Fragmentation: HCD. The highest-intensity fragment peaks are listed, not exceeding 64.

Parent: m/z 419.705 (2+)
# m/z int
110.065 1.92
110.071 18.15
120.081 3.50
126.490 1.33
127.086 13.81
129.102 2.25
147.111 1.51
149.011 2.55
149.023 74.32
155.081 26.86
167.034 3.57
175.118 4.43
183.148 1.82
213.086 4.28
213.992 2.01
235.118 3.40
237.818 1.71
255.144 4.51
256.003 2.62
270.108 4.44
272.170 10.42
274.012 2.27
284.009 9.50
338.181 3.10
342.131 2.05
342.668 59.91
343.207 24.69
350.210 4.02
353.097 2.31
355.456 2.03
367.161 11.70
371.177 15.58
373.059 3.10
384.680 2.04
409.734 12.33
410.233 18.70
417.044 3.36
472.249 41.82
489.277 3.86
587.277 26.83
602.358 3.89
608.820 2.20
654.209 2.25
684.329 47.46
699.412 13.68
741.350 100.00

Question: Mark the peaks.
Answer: {"127.086": "a2", "155.081": "b2", "175.118": "y1", "213.086": "internal PD", "255.144": "y2-NH3", "270.108": "internal GPD", "272.170": "y2", "342.668": "y6^2+", "343.207": "y3", "367.161": "b4", "371.177": "y7^2+", "472.249": "y4", "587.277": "y5", "684.329": "y6", "741.350": "y7"}

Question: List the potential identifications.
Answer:
  PGPDEAPR [high]

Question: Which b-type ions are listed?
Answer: b2 and b4.

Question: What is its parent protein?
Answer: Cellular tumor antigen p53 (TP53, P04637), residues 58 to 65.

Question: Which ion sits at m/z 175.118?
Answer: The ion observed at m/z 175.118 is y1. It represents the last residue (R), charge 1+.